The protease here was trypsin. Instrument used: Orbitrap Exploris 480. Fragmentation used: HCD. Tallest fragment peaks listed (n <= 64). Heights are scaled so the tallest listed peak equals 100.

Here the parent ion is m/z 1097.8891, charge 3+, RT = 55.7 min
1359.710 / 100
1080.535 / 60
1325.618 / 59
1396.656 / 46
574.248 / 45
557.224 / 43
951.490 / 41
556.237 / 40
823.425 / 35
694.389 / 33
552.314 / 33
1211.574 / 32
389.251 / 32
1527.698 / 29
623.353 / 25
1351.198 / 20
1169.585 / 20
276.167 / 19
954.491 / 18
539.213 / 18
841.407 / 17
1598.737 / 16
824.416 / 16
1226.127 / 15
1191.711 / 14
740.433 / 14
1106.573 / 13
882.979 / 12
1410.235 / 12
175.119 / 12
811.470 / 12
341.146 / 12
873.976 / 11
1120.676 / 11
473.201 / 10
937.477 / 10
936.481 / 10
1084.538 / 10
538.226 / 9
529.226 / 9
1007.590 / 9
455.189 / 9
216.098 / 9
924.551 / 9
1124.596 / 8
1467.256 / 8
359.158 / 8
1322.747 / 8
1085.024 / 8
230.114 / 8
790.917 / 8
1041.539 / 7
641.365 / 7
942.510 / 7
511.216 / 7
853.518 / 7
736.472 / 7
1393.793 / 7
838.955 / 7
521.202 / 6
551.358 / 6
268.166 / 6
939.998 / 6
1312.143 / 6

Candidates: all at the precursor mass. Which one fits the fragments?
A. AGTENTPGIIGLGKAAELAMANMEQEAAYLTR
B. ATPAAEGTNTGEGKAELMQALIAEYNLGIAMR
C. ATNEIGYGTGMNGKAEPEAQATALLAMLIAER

Candidate A, AGTENTPGIIGLGKAAELAMANMEQEAAYLTR.

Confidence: 99%
What each peak is:
- 175.119: y(1)
- 276.167: y(2)
- 389.251: y(3)
- 552.314: y(4)
- 623.353: y(5)
- 694.389: y(6)
- 823.425: y(7)
- 951.490: y(8)
- 1080.535: y(9)
- 1211.574: y(10)
- 1325.618: y(11)
- 1396.656: y(12)
- 1527.698: y(13)
- 1598.737: y(14)
- 1084.538: y(20)++
- 1169.585: y(22)++
- 1226.127: y(23)++
- 1359.710: y(26)++
- 1410.235: y(27)++
- 1467.256: y(28)++
- 230.114: b(3)
- 359.158: b(4)
- 473.201: b(5)
- 574.248: b(6)
- 841.407: b(9)
- 954.491: b(10)
- 1124.596: b(12)
- 790.917: b(17)++
- 882.979: b(19)++
- 1351.198: y(26)-NH3++
- 341.146: b(4)-H2O
- 455.189: b(5)-H2O
- 556.237: b(6)-H2O
- 557.224: b(6)-NH3
- 936.481: b(10)-H2O
- 838.955: b(18)-NH3++
- 873.976: b(19)-H2O++
- 216.098: int(NT)
- 268.166: int(PGI)
- 551.358: int(PGIIGL)
- 937.477: b(10)-H2O iso1